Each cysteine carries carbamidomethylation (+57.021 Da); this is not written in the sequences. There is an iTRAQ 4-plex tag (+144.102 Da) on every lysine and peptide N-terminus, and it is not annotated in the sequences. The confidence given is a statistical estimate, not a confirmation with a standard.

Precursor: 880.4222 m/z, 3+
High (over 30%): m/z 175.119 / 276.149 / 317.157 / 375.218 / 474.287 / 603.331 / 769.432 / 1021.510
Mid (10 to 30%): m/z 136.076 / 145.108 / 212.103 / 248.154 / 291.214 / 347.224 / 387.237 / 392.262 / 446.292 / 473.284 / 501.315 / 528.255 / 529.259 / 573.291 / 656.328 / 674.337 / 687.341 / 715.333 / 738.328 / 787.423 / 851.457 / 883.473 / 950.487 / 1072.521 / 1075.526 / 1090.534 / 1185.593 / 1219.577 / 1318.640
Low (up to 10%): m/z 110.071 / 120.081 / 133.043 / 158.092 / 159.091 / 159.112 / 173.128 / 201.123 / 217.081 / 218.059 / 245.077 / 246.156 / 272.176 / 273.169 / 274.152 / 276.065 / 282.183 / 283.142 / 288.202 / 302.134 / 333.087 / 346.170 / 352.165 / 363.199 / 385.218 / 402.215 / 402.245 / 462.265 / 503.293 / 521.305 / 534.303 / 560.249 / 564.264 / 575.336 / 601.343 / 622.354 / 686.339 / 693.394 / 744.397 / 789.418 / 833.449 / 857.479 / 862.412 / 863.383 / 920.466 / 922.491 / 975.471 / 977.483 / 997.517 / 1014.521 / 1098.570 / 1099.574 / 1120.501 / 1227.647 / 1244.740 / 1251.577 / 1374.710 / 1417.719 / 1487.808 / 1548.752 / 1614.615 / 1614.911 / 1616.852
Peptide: QWNTLYLCGTDEYGTATETK
Conf.: high
PTMs: only the fixed ones; Molecular formula: C110[13C]6H175N27[15N]2O39S; Explained intensity: 20%; Cleavages seen: 12 of 19; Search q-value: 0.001; Source protein: Methionine--tRNA ligase, cytoplasmic (Mars1, Q68FL6); Organism: Mus musculus; Residues the ladder does not order: W2-N3, L7-E12, G14-T15
Fragment ions:
* 133.043 = imm. C(cam)
* 136.076 = imm. Y
* 145.108 = cleaved tag
* 159.091 = imm. W
* 273.169 = b1
* 291.214 = y1
* 392.262 = y2
* 503.293 = y3-H2O
* 521.305 = y3
* 573.291 = b3
* 622.354 = y4
* 656.328 = b4-H2O
* 674.337 = b4
* 693.394 = y5
* 787.423 = b5
* 833.449 = y7-H2O
* 851.457 = y7
* 922.491 = a6
* 950.487 = b6
* 1014.521 = y8

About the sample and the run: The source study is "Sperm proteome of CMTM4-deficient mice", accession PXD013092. The origin of the sample is Mus musculus. Sample conditions: material: sperm; itraq mix: Cmtm4 knockout and wild type. Proteins were cut into peptides with trypsin. The measurements were made on Q Exactive.